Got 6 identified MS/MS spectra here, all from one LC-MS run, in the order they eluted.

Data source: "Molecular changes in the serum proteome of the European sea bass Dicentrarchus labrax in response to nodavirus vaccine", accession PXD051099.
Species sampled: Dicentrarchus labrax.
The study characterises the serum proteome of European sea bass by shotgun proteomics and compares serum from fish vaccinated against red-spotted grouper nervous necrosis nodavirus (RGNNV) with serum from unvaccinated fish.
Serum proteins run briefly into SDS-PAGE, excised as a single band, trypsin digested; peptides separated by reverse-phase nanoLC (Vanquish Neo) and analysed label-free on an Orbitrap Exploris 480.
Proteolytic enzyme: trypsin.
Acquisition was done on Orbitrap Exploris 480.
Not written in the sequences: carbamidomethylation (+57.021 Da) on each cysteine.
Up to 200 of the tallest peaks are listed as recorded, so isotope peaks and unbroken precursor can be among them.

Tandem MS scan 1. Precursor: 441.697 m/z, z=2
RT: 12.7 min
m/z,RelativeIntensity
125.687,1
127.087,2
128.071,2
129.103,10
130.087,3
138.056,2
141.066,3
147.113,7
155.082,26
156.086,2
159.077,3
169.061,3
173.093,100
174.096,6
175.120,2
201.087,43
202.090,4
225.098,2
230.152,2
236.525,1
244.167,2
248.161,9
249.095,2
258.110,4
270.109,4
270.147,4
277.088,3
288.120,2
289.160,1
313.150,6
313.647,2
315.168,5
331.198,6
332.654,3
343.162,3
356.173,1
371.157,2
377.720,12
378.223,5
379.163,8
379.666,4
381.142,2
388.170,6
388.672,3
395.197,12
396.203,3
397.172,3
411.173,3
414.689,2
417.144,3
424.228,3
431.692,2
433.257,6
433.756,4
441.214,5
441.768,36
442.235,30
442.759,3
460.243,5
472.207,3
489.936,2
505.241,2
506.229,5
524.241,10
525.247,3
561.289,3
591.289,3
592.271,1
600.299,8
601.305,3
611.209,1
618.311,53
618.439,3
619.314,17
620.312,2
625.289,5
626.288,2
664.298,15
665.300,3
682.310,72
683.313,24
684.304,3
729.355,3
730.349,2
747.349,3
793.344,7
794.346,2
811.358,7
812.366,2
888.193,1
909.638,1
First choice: AEGTEM[+15.9949]TK
Est. probability: 99%
Explained peaks:
147.113  y1 +K
248.161  y2 +T
395.197  y3 +M[+15.9949]
524.241  y4 +E
625.289  y5 +T
313.150  y5(2+)
682.310  y6 +G
811.358  y7 +E
201.087  b2 +AE
258.110  b3 +G
129.103  y1-H2O
130.087  y1-NH3
230.152  y2-H2O
331.198  y3-CH4SO
460.243  y4-CH4SO
506.229  y4-H2O
561.289  y5-CH4SO
618.311  y6-CH4SO
664.298  y6-H2O
332.654  y6-H2O(2+)
793.344  y7-H2O
397.172  y7-H2O(2+)
173.093  a2
141.066  int. GT-H2O
159.077  int. GT
270.109  int. EGT-H2O
277.088  int. EM[+15.9949]
288.120  int. EGT
174.096  a2+i
202.090  b2+i
396.203  y3+i
525.247  y4+i
619.314  y6-CH4SO+i
620.312  y6-CH4SO+2i
626.288  y5+i
665.300  y6-H2O+i
683.313  y6+i
794.346  y7-H2O+i
812.366  y7+i

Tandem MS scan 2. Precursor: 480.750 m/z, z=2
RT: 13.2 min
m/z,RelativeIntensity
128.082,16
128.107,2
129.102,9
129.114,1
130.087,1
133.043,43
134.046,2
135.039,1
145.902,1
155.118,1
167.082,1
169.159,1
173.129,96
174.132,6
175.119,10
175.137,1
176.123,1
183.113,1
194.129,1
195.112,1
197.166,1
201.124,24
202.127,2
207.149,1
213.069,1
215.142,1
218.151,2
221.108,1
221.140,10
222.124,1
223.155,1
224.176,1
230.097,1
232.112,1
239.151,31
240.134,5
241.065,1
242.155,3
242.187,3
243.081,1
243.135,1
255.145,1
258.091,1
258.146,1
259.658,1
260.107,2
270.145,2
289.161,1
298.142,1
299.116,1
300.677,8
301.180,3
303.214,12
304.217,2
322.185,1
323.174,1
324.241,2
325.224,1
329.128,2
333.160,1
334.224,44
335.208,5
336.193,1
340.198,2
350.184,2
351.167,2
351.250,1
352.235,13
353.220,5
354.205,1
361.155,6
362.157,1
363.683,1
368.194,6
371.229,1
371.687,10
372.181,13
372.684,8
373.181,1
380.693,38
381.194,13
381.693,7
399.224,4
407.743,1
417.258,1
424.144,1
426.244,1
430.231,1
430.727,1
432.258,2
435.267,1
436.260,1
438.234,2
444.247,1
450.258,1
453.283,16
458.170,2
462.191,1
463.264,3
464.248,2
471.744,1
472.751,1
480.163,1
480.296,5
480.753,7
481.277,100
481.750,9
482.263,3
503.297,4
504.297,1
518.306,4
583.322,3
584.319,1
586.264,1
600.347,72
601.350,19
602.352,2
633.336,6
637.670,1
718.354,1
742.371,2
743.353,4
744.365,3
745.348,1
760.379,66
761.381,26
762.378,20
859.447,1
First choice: TVCPAEKR
Est. probability: 99%
Explained peaks:
175.119  y1 +R
303.214  y2 +K
432.258  y3 +E
503.297  y4 +A
600.347  y5 +P
300.677  y5(2+)
760.379  y6 +C
380.693  y6(2+)
859.447  y7 +V
430.231  y7(2+)
201.124  b2 +TV
361.155  b3 +C
583.322  y5-NH3
742.371  y6-H2O
743.353  y6-NH3
371.687  y6-H2O(2+)
372.181  y6-NH3(2+)
183.113  b2-H2O
173.129  a2
333.160  a3
471.744  p-H2O(2+)
480.753  p(2+)
230.097  int. CP-CO
232.112  int. VC-CO
240.134  int. EK-H2O
258.091  int. CP
258.146  int. EK
260.107  int. VC
298.142  int. PAE
329.128  int. CPA
458.170  int. CPAE
129.114  imm(R)
133.043  imm(C(cam))
134.046  imm(C(cam))+i
174.132  a2+i
175.137  a2+2i
176.123  y1+i
202.127  b2+i
301.180  y5(2+)+i
304.217  y2+i
362.157  b3+i
372.684  y6-NH3(2+)+i
381.194  y6(2+)+i
381.693  y6(2+)+2i
504.297  y4+i
601.350  y5+i
602.352  y5+2i
761.381  y6+i
762.378  y6+2i

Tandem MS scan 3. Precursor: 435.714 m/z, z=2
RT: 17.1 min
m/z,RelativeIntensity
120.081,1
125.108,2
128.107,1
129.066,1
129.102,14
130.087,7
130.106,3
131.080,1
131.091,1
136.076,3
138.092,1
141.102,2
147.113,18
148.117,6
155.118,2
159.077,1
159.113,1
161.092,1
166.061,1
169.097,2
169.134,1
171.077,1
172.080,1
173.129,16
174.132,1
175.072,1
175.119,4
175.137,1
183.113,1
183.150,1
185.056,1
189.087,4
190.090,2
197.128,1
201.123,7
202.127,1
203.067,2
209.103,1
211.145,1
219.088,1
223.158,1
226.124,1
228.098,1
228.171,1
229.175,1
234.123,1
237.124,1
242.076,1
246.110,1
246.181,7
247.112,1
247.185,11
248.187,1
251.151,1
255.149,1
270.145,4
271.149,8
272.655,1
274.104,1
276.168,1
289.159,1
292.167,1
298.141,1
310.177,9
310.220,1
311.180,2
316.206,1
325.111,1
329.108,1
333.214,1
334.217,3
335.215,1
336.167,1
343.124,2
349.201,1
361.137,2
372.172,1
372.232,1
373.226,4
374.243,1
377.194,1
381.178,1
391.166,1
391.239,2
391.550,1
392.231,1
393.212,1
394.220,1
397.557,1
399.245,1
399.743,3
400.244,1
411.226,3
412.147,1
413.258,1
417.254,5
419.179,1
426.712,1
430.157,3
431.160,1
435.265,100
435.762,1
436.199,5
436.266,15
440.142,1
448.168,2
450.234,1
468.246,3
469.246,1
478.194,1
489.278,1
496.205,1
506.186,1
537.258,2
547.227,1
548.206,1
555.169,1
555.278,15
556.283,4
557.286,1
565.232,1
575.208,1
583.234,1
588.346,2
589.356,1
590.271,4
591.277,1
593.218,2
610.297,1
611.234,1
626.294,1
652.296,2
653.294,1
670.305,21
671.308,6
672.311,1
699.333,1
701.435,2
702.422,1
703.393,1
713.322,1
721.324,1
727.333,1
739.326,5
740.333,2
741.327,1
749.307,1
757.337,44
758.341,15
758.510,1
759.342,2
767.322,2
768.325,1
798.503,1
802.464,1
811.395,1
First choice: LSDSGTYK
Est. probability: 99%
Explained peaks:
147.113  y1 +K
310.177  y2 +Y
411.226  y3 +T
468.246  y4 +G
555.278  y5 +S
670.305  y6 +D
757.337  y7 +S
201.123  b2 +LS
129.102  y1-H2O
130.087  y1-NH3
292.167  y2-H2O
393.212  y3-H2O
450.234  y4-H2O
652.296  y6-H2O
739.326  y7-H2O
183.113  b2-H2O
298.141  b3-H2O
173.129  a2
426.712  p-H2O(2+)
131.080  int. GT-CO
159.077  int. GT
175.072  int. SD-CO
185.056  int. SD-H2O
203.067  int. SD
228.098  int. SGT-H2O
246.110  int. SGT
361.137  int. DSGT
136.076  imm(Y)
130.106  y1-H2O+i
131.091  y1-NH3+i
174.132  a2+i
202.127  b2+i
311.180  y2+i
469.246  y4+i
556.283  y5+i
557.286  y5+2i
653.294  y6-H2O+i
671.308  y6+i
672.311  y6+2i
740.333  y7-H2O+i
758.341  y7+i
759.342  y7+2i

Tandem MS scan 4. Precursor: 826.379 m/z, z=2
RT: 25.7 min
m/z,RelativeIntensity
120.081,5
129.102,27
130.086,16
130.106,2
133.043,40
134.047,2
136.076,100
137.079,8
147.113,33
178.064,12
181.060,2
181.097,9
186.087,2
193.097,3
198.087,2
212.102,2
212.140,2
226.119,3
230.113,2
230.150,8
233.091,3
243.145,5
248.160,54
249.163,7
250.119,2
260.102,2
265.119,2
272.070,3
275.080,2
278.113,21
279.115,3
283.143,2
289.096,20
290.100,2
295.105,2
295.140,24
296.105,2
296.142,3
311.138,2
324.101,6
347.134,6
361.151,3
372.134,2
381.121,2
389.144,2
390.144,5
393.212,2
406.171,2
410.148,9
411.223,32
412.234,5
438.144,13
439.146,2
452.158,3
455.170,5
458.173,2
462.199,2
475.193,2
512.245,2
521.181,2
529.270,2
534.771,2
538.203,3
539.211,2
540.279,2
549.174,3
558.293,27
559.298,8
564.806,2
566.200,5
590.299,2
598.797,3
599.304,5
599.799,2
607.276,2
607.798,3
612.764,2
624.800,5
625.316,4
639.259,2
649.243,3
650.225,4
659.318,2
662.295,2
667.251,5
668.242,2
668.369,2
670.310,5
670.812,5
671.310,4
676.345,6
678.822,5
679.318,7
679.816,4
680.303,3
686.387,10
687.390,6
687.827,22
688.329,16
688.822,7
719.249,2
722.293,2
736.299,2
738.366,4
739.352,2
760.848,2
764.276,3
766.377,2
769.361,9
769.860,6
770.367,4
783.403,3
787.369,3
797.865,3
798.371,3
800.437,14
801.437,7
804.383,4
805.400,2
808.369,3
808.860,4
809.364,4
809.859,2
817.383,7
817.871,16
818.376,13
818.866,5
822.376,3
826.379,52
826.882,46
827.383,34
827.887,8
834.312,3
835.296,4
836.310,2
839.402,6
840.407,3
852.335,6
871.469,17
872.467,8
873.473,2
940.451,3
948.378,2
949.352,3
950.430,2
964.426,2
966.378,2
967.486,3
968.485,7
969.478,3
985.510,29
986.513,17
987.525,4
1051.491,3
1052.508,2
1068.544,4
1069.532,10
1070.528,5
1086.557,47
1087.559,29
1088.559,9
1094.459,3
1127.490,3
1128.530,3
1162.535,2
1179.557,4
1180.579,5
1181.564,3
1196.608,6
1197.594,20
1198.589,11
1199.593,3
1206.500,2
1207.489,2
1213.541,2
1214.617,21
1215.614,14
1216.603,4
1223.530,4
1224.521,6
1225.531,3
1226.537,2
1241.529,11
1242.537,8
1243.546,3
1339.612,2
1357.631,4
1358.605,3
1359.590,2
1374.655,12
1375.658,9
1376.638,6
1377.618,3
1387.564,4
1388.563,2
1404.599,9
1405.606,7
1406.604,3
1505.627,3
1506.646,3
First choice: GGYCQTNANKFYTK
Est. probability: 99%
Explained peaks:
147.113  y1 +K
248.160  y2 +T
411.223  y3 +Y
558.293  y4 +F
686.387  y5 +K
800.437  y6 +N
871.469  y7 +A
985.510  y8 +N
1086.557  y9 +T
1214.617  y10 +Q
1374.655  y11 +C
687.827  y11(2+)
769.361  y12(2+) +Y
797.865  y13(2+) +G
278.113  b3 +GGY
438.144  b4 +C
566.200  b5 +Q
667.251  b6 +T
852.335  b8 +NA
966.378  b9 +N
1094.459  b10 +K
1241.529  b11 +F
1404.599  b12 +Y
129.102  y1-H2O
130.086  y1-NH3
230.150  y2-H2O
393.212  y3-H2O
540.279  y4-H2O
783.403  y6-NH3
968.485  y8-NH3
1068.544  y9-H2O
1069.532  y9-NH3
534.771  y9-H2O(2+)
1196.608  y10-H2O
1197.594  y10-NH3
599.304  y10-NH3(2+)
1357.631  y11-NH3
678.822  y11-H2O(2+)
679.318  y11-NH3(2+)
760.848  y12-NH3(2+)
260.102  b3-H2O
549.174  b5-NH3
649.243  b6-H2O
650.225  b6-NH3
834.312  b8-H2O
835.296  b8-NH3
949.352  b9-NH3
1223.530  b11-H2O
1224.521  b11-NH3
612.764  b11-NH3(2+)
1387.564  b12-NH3
250.119  a3
410.148  a4
639.259  a6
1213.541  a11
817.871  p-NH3(2+)
826.379  p(2+)
186.087  int. NA
212.102  int. QT-H2O
230.113  int. QT
243.145  int. NK
265.119  int. YT
283.143  int. FY-CO
289.096  int. CQ
296.105  int. YC-CO
311.138  int. FY
324.101  int. YC
372.134  int. CQT-H2O
381.121  int. GYC
390.144  int. CQT
452.158  int. YCQ
120.081  imm(F)
133.043  imm(C(cam))
136.076  imm(Y)
130.106  y1-H2O+i
134.047  imm(C(cam))+i
137.079  imm(Y)+i
249.163  y2+i
279.115  b3+i
290.100  int. CQ+i
439.146  b4+i
559.298  y4+i
679.816  y11-NH3(2+)+i
687.390  y5+i
688.329  y11(2+)+i
769.860  y12(2+)+i
770.367  y12(2+)+2i
798.371  y13(2+)+i
801.437  y6+i
818.376  p-NH3(2+)+i
826.882  p(2+)+i
827.383  p(2+)+2i
827.887  p(2+)+3i
872.467  y7+i
873.473  y7+2i
986.513  y8+i
987.525  y8+2i
1070.528  y9-NH3+i
1087.559  y9+i
1088.559  y9+2i
1198.589  y10-NH3+i
1199.593  y10-NH3+2i
1215.614  y10+i
1225.531  b11-NH3+i
1226.537  b11-NH3+2i
1242.537  b11+i
1243.546  b11+2i
1375.658  y11+i
1388.563  b12-NH3+i
1405.606  b12+i
1406.604  b12+2i

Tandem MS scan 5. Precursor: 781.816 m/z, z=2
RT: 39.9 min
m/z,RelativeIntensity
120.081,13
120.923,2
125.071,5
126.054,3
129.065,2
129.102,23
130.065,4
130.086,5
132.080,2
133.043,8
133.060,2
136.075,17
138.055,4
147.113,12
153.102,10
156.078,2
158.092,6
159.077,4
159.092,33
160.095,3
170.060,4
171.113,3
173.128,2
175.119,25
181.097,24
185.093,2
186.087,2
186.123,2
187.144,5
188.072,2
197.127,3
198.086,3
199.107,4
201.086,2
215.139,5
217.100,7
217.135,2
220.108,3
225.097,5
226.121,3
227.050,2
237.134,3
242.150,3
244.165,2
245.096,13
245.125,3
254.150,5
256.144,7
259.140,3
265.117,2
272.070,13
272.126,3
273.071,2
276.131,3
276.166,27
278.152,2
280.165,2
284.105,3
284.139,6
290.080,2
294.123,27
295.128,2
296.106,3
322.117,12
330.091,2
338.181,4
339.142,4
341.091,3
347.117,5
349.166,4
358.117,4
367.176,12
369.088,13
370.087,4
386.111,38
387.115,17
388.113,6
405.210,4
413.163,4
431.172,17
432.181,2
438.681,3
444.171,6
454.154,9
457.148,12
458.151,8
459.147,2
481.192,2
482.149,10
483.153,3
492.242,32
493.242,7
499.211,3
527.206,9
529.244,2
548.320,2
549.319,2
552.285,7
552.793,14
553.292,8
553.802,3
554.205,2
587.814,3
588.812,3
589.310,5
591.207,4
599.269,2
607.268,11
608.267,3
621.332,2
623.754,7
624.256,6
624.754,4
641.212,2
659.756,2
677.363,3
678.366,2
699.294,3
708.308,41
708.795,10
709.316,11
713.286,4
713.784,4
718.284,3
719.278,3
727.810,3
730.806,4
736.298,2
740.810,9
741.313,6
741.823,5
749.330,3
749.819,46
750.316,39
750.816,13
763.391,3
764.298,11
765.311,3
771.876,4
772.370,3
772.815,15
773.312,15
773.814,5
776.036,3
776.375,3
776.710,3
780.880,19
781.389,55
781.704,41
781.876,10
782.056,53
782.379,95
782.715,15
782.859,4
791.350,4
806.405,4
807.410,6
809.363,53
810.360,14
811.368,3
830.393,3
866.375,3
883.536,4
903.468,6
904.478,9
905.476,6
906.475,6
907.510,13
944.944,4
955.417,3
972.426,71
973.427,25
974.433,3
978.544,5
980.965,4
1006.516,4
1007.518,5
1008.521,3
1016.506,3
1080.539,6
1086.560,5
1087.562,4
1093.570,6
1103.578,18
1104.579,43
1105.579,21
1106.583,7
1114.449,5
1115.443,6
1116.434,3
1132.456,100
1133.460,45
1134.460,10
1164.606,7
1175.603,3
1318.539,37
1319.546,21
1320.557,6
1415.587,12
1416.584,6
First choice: M[+15.9949]PWCYTTDSETR
Est. probability: 99%
Explained peaks:
175.119  y1 +R
276.166  y2 +T
405.210  y3 +E
492.242  y4 +S
607.268  y5 +D
708.308  y6 +T
809.363  y7 +T
972.426  y8 +Y
1132.456  y9 +C
1318.539  y10 +W
1415.587  y11 +P
245.096  b2 +M[+15.9949]P
431.172  b3 +W
591.207  b4 +C
158.092  y1-NH3
259.140  y2-NH3
791.350  y7-H2O
1114.449  y9-H2O
1115.443  y9-NH3
699.294  y11-H2O(2+)
181.097  b2-CH4SO
367.176  b3-CH4SO
413.163  b3-H2O
527.206  b4-CH4SO
217.100  a2
749.819  p-CH4SO(2+)
772.815  p-H2O(2+)
256.144  int. PW-CO
265.117  int. YT
284.139  int. PW
347.117  int. WC
444.171  int. PWC
481.192  int. YTTD
133.043  imm(C(cam))
136.075  imm(Y)
159.092  imm(W)
160.095  imm(W)+i
493.242  y4+i
608.267  y5+i
709.316  y6+i
750.316  p-CH4SO(2+)+i
750.816  p-CH4SO(2+)+2i
773.312  p-H2O(2+)+i
773.814  p-H2O(2+)+2i
810.360  y7+i
811.368  y7+2i
973.427  y8+i
974.433  y8+2i
1133.460  y9+i
1134.460  y9+2i
1319.546  y10+i
1320.557  y10+2i
1416.584  y11+i

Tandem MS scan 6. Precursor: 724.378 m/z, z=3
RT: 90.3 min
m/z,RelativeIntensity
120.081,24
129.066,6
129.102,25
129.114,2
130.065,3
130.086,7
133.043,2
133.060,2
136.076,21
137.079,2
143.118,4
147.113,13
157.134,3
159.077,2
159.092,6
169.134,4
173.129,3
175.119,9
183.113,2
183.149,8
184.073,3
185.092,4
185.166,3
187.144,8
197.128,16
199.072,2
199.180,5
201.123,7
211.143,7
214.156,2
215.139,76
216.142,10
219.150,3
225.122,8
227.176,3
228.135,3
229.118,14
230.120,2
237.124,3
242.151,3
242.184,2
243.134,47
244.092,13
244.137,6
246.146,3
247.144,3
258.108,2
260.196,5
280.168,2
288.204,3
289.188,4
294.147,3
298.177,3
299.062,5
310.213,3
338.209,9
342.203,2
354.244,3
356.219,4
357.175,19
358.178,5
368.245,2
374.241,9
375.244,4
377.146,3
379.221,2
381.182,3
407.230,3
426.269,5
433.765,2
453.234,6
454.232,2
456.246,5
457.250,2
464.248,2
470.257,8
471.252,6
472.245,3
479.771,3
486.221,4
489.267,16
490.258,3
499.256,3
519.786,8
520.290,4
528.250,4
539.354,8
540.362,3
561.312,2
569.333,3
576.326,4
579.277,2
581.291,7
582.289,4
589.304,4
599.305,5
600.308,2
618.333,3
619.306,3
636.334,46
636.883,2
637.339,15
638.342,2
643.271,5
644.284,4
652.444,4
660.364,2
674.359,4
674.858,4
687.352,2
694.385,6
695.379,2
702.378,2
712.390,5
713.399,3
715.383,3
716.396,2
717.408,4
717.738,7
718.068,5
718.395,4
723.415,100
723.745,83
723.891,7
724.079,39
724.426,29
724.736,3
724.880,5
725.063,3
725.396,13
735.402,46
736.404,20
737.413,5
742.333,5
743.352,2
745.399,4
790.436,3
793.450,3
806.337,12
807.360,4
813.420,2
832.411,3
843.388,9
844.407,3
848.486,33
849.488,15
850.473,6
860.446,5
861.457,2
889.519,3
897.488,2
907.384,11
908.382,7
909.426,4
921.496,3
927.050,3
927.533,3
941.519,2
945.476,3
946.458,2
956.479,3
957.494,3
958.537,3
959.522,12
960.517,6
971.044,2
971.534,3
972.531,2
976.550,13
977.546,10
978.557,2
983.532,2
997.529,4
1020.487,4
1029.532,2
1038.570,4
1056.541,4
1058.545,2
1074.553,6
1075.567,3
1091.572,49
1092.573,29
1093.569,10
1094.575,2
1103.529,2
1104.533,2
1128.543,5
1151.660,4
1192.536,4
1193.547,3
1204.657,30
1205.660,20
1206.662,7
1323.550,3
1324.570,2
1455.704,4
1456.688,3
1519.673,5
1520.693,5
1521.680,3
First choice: IPSIKIPVMGDLTYDFSM[+15.9949]K
Est. probability: 99%
Explained peaks:
147.113  y1 +K
294.147  y2 +M[+15.9949]
381.182  y3 +S
528.250  y4 +F
643.271  y5 +D
806.337  y6 +Y
907.384  y7 +T
1020.487  y8 +L
1192.536  y10 +GD
1323.550  y11 +M
1519.673  y13 +PV
1029.532  y18(2+)
211.143  b2 +IP
298.177  b3 +S
539.354  b5 +IK
652.444  b6 +I
1151.660  b11
576.326  b11(2+)
129.102  y1-H2O
130.086  y1-NH3
464.248  y4-CH4SO
579.277  y5-CH4SO
843.388  y7-CH4SO
280.168  b3-H2O
813.420  b15-H2O(2+)
183.149  a2
120.081  imm(F)
136.076  imm(Y)
137.079  imm(Y)+i
540.362  b5+i
908.382  y7+i
1193.547  y10+i
Another precursor seems to contribute: EIIDQLVFDNLK (2+), giving b2 243.134, y2 260.196, b3 356.219, y3 374.241, y4 489.267, b5 599.305, y5 636.334, b6 712.390, y6 735.402, y7 848.486, y8 976.550, y9 1091.572, y10 1204.657